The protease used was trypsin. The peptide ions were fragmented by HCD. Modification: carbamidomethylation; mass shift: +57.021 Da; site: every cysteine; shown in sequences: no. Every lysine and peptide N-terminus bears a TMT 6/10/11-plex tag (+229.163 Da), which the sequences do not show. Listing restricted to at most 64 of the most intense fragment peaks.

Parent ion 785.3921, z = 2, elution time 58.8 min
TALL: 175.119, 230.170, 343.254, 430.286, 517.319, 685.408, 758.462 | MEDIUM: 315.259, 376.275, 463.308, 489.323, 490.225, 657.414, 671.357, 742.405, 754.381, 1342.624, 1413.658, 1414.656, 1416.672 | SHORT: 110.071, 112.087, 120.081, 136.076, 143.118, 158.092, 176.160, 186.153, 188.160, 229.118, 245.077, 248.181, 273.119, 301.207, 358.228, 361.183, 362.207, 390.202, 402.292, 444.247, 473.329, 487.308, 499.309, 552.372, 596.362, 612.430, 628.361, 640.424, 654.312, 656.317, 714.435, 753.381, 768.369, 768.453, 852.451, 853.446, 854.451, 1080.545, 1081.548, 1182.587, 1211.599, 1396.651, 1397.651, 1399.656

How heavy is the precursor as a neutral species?
1568.770 Da, calculated as (m/z − 1.00728) × 2.

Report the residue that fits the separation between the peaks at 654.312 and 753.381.
Measured gap 99.069 versus residue mass 99.068: a match to valine (V).

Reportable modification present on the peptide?
No modification to report.

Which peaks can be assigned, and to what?
* 175.12 = y1 +R
* 361.18 = y3 +AD
* 490.23 = y4 +E
* 390.20 = b1 +C
* 654.31 = b3 +TY
* 753.38 = b4 +V
* 852.45 = b5 +V
* 158.09 = y1-NH3
* 273.12 = y2-NH3
* 362.21 = a1
* 112.09 = imm. R-NH3
* 136.08 = imm. Y
* 230.17 = cleaved tag

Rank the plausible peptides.
#1 CTYVVLDEADR (0.99)

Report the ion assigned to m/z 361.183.
The ion y3 gives the peak at m/z 361.183; it corresponds to the last 3 residues (ADR), charge 1+.

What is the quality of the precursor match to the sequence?
The computed m/z is 785.3927; the error is therefore -0.7 ppm.

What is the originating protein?
Probable ATP-dependent RNA helicase DDX23 (DDX23, Q9BUQ8), residues 543 to 553.